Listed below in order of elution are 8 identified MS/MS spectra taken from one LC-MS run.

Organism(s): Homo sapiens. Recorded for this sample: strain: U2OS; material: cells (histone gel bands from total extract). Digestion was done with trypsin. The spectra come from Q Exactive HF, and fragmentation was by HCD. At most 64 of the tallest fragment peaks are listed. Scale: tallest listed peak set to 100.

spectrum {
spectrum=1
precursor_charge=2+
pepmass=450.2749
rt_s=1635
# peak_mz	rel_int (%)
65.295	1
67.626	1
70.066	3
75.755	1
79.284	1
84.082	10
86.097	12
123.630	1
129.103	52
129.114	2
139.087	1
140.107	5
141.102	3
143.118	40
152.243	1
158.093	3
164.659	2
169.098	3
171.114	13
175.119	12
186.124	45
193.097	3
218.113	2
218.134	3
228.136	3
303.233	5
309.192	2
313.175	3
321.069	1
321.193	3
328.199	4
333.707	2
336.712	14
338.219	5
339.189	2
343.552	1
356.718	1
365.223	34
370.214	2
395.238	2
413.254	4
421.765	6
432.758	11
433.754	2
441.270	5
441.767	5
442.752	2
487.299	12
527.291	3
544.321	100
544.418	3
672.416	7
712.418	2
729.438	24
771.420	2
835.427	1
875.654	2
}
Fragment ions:
y1 +R	175.119
y4 +GAK(prop)	487.299
y5 +G	544.321
y6 +K	672.416
y6^2+	336.712
y7 +G	729.438
y7^2+	365.223
y8^2+ +L	421.765
b2 +GL	171.114
b3 +G	228.136
b5 +KG	413.254
y1-NH3	158.093
y5-NH3	527.291
y6-NH3^2+	328.199
y7-NH3	712.418
b4-H2O	338.219
b5-H2O	395.238
a2	143.118
p-H2O^2+	441.270
p-NH3^2+	441.767
internal-GK	186.124
immonium K-NH3	84.082
immonium L/I	86.097
immonium R	129.114
Sequences that fit:
* GLGKGGAK(prop)R: 90%
Precursor mass error: +0.4 ppm
Cleavages seen: 6 of 8

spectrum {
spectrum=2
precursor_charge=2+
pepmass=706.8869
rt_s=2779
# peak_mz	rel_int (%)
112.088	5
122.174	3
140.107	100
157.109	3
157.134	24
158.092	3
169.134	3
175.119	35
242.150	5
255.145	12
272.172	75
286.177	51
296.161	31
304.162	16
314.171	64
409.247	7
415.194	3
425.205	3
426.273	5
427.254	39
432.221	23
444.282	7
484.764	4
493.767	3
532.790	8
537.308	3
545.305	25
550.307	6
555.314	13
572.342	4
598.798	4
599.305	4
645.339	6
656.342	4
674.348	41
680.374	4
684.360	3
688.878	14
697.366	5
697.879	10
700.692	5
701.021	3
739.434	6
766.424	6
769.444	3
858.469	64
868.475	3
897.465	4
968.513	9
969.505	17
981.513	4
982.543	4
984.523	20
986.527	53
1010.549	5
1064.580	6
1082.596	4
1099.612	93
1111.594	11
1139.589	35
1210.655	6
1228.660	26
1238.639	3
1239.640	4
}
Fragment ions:
y1 +R	175.119
y2 +E	304.162
y3 +Q	432.221
y4 +L	545.305
y5 +E	674.348
y6 +K(prop)	858.469
y7 +Q	986.527
y7^2+	493.767
y8 +L	1099.612
y8^2+	550.307
y9 +E	1228.660
b2 +K(prop)E	314.171
b3 +L	427.254
b4 +Q	555.314
b5 +K(prop)	739.434
b6 +E	868.475
y1-H2O	157.109
y1-NH3	158.092
y3-NH3	415.194
y5-H2O	656.342
y7-H2O	968.513
y7-NH3	969.505
y7-H2O^2+	484.764
y9-H2O	1210.655
b2-H2O	296.161
b3-H2O	409.247
b4-H2O	537.308
a1	157.134
a2	286.177
p-H2O^2+	697.879
internal-LQ	242.150
internal-LQK(prop)	426.273
immonium R-NH3	112.088
Sequences that fit:
* K(prop)ELQK(prop)ELQER: 90%
Precursor mass error: -5.6 ppm
Cleavages seen: 9 of 9

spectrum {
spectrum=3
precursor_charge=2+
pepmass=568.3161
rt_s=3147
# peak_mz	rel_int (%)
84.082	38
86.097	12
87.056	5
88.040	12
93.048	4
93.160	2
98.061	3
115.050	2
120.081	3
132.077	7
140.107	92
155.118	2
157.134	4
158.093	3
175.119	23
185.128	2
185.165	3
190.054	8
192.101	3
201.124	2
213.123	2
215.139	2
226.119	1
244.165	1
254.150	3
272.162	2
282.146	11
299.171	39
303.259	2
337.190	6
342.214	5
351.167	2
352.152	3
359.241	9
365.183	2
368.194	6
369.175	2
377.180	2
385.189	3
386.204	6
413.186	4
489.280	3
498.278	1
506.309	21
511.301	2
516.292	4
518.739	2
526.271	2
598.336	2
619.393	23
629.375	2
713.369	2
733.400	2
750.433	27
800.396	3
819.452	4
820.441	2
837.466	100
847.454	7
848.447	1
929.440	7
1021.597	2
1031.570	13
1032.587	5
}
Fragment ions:
y1 +R	175.119
y2 +K(prop)	359.241
y3 +F	506.309
y4 +L	619.393
y5 +M	750.433
y6 +S	837.466
y7 +K(prop)	1021.597
y7^2+	511.301
b2 +NK(prop)	299.171
b3 +S	386.204
y1-NH3	158.093
y2-NH3	342.214
y3-NH3	489.280
y5-NH3	733.400
y6-H2O	819.452
y6-NH3	820.441
b2-NH3	282.146
b3-H2O	368.194
b3-NH3	369.175
a1	87.056
internal-K(prop)S-CO	244.165
internal-K(prop)S-H2O	254.150
internal-K(prop)S	272.162
immonium L/I	86.097
immonium F	120.081
Sequences that fit:
* NK(prop)SMLFK(prop)R: 90%
Precursor mass error: -3.8 ppm
Cleavages seen: 7 of 7

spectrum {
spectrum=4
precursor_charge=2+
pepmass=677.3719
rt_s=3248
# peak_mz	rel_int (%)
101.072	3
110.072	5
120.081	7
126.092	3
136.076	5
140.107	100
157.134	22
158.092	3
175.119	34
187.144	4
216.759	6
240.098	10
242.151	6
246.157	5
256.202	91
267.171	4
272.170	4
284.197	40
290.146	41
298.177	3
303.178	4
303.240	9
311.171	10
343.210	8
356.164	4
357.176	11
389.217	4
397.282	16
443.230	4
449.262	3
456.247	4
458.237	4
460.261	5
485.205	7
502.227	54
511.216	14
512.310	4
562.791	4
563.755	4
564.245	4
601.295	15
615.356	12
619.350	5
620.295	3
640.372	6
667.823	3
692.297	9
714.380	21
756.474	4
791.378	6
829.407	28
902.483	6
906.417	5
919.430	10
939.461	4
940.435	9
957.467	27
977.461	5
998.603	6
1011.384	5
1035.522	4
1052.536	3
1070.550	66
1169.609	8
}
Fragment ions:
y1 +R	175.119
y2 +D	290.146
y4 +PD	502.227
y5 +V	601.295
y6 +L	714.380
y7 +D	829.407
y8 +Q	957.467
y9 +L	1070.550
y10 +V	1169.609
b2 +K(prop)V	284.197
b3 +L	397.282
b5 +QD	640.372
y1-NH3	158.092
y4-NH3	485.205
y8-H2O	939.461
y8-NH3	940.435
y9-H2O	1052.536
b2-NH3	267.171
a1	157.134
a2	256.202
internal-LQ	242.151
internal-LQD	357.176
internal-VLQD	456.247
immonium Q	101.072
Sequences that fit:
* K(prop)VLQDLVPDDR: 90%
Precursor mass error: -0.5 ppm
Cleavages seen: 9 of 10

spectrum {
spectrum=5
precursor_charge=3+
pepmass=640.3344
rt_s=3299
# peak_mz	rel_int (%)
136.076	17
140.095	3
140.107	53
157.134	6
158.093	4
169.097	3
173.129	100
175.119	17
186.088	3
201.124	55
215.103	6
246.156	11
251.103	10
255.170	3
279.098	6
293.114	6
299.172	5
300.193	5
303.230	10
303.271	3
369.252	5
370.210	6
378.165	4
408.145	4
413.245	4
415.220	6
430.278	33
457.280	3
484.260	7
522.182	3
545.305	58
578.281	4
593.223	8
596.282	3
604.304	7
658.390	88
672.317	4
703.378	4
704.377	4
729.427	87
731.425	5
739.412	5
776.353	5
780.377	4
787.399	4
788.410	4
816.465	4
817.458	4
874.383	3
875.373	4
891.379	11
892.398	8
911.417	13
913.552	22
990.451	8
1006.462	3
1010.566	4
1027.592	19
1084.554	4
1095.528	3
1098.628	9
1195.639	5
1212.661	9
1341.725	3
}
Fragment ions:
y1 +R	175.119
y2 +A	246.156
y3 +K(prop)	430.278
y4 +D	545.305
y5 +L	658.390
y6 +A	729.427
y7 +K(prop)	913.552
y7^2+	457.280
y8 +N	1027.592
y9 +A	1098.628
y10 +N	1212.661
y11 +E	1341.725
b2 +SL	201.124
b3 +V	300.193
b4 +D	415.220
b5 +Y	578.281
b8 +ENA	892.398
b9 +N	1006.462
y1-NH3	158.093
y3-NH3	413.245
y8-NH3	1010.566
y10-NH3	1195.639
b8-NH3	875.373
a2	173.129
internal-NA	186.088
internal-VD	215.103
internal-DY-CO	251.103
internal-DY	279.098
internal-YE	293.114
internal-NK(prop)	299.172
internal-K(prop)AL	369.252
internal-ANK(prop)	370.210
internal-VDY	378.165
internal-DYEN	522.182
immonium Y	136.076
Sequences that fit:
* SLVDYENANK(prop)ALDK(prop)AR: 90%
Precursor mass error: +0.9 ppm
Cleavages seen: 14 of 15

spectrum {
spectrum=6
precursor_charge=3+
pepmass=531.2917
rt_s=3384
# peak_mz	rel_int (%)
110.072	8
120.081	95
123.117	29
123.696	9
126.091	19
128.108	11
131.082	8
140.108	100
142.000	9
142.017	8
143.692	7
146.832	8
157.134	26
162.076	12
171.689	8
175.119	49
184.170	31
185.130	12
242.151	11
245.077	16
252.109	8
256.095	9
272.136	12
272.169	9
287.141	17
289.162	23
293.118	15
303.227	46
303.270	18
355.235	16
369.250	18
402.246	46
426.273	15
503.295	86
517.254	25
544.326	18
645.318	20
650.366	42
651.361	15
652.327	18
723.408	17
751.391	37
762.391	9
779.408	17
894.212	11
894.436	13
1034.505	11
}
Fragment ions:
y1 +R	175.119
y2 +N	289.162
y3 +L	402.246
y4 +T	503.295
y5 +F	650.366
y6 +E	779.408
y7 +D	894.436
b2 +AL	185.130
b3 +K(prop)	369.250
b4 +G	426.273
y2-NH3	272.136
y9-H2O	1034.505
a2	157.134
internal-K(prop)G	242.151
internal-DE	245.077
internal-LK(prop)G	355.235
immonium F	120.081
Sequences that fit:
* ALK(prop)GIGTDEFTLNR with an M+1 precursor: 90%
Cleavages seen: 10 of 13

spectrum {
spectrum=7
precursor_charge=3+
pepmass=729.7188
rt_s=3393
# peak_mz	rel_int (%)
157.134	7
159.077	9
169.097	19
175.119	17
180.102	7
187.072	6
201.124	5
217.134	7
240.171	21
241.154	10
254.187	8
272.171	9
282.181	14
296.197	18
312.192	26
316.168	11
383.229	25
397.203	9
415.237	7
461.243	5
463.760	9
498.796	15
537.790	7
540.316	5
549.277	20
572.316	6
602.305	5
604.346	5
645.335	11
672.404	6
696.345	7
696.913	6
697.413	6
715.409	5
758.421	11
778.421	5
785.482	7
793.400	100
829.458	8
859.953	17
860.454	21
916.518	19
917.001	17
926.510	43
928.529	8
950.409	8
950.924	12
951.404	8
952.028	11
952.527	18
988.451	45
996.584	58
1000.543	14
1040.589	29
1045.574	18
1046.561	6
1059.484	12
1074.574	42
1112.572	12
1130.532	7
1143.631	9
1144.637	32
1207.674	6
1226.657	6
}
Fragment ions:
y1 +R	175.119
y4 +PNY	549.277
y5 +F	696.345
y6 +P	793.400
y6^2+	397.203
y8 +PK(prop)	1074.574
y8^2+	537.790
y12^2+	778.421
y13^2+ +Y	859.953
y16^2+ +PAI	1000.543
b2 +GE	187.072
b10	1112.572
a2	159.077
internal-PAI	282.181
y13^2+ 13C	860.454
Sequences that fit:
* GEPAIYRPLDPK(prop)PFPNYR with an M+1 precursor: 90%
Cleavages seen: 8 of 17

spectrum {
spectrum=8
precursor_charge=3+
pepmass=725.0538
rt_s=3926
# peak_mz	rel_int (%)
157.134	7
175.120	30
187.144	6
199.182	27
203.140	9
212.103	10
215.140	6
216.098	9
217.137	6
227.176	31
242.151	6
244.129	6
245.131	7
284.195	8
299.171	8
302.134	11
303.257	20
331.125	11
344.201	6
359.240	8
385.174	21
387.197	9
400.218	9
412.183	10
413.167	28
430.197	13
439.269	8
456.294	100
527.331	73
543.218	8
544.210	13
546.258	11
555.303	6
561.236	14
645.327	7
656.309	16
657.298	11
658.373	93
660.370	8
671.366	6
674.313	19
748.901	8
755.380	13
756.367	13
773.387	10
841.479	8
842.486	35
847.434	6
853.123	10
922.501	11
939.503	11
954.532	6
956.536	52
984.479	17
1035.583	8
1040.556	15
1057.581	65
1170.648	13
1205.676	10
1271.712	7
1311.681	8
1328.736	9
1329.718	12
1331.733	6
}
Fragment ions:
y1 +R	175.120
y3 +AL	359.240
y4 +P	456.294
y5 +A	527.331
y6 +M	658.373
y7 +K(prop)	842.486
y8 +N	956.536
y9 +T	1057.581
y11 +TL	1271.712
y12 +G	1328.736
b2 +QS	216.098
b3 +D	331.125
b4 +V	430.197
b5 +M	561.236
b6 +I	674.313
b7 +V	773.387
y4-NH3	439.269
y8-NH3	939.503
y9-NH3	1040.556
b4-H2O	412.183
b4-NH3	413.167
b5-H2O	543.218
b5-NH3	544.210
b6-H2O	656.309
b6-NH3	657.298
b7-H2O	755.380
b7-NH3	756.367
b10-H2O	984.479
b14-H2O^2+	748.901
internal-TL-CO	187.144
internal-TL	215.140
internal-MI-CO	217.137
internal-MI	245.131
internal-IVA	284.195
internal-NK(prop)	299.171
internal-SDV	302.134
internal-VMI	344.201
internal-TNK(prop)	400.218
Sequences that fit:
* QSDVMIVAGTLTNK(prop)MAPALR with an M+1 precursor: 90%
Cleavages seen: 16 of 19